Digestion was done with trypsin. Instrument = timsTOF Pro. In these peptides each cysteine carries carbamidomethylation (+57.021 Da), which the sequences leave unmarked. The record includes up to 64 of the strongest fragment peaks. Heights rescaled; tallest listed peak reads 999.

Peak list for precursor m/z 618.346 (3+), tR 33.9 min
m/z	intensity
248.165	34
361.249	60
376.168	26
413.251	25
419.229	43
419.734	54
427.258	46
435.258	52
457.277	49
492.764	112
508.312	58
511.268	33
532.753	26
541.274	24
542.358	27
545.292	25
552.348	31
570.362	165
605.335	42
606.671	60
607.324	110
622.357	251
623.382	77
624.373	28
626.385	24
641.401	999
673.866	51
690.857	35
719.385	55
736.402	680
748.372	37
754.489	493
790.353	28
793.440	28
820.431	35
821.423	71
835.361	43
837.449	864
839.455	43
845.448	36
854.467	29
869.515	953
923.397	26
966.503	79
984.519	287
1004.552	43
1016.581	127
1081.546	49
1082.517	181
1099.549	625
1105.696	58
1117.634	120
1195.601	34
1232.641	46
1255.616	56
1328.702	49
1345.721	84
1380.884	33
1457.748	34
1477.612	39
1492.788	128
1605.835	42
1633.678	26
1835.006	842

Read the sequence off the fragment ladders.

The precursor at m/z 618.346, charge 3+, has a neutral mass of 1852.016 Da.

Start at 19.018 (water plus a proton) and follow the y series from the C-terminus:
y2 248.165: +229.147 = a gap that fits K + T (order open)
y3 361.249: +113.084 = L/I
y4 508.312: +147.063 = F
y5 622.357: +114.045 = N
y6 736.402: +114.045 = N
y7 837.449: +101.047 = T
y8 984.519: +147.070 = F
y9 1099.549: +115.030 = D
Remainder from the last y ion to MH+: 753.47 = a stretch of undetermined residues

b series, reading in from the N-terminus, initial value a proton (1.007):
b ion 457.277: +456.270 = a stretch of undetermined residues
b ion 570.362: +113.085 = L/I
b ion 641.401: +71.039 = A
b ion 754.489: +113.088 = L/I
b ion 869.515: +115.026 = D
b ion 1016.581: +147.066 = F
b ion 1117.634: +101.053 = T
b ion 1345.721: +228.087 = a gap that fits M + P, or N + N (order open)
b ion 1492.788: +147.067 = F
End of the b ladder to MH+ - H2O: 342.22 = a stretch of undetermined residues

These steps get as far as [456.270]LALDFTNNFL[229.147], leaving the gaps open. Leu and Ile weigh the same, so both are written L.

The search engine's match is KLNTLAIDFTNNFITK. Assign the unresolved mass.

The gap of 456.270 is KLNT, calculated 456.270.
The gap of 229.147 is TK, calculated 229.143.
The whole peptide comes to 1852.009 Da, against 1852.016 measured.

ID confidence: confident, 99%
Annotation:
y2+ 248.165
y3+ 361.249
y4+ 508.312
y5+ 622.357
y6+ 736.402
y7+ 837.449
y7++ 419.229
y8+ 984.519
y8++ 492.764
y9+ 1099.549
b4+ 457.277
b5+ 570.362
b6+ 641.401
b7+ 754.489
b8+ 869.515
b8++ 435.258
b9+ 1016.581
b10+ 1117.634
b12+ 1345.721
b13+ 1492.788
y5-NH3+ 605.335
y6-NH3+ 719.385
y7-NH3+ 820.431
y8-H2O+ 966.503
y9-H2O+ 1081.546
y9-NH3+ 1082.517
y9-H2O++ 541.274
y10-NH3+ 1195.601
y15-NH3++ 854.467
b5-H2O+ 552.348
b6-H2O+ 623.382
b6-NH3+ 624.373
b11-H2O++ 607.324
b12-NH3+ 1328.702
b15-NH3++ 845.448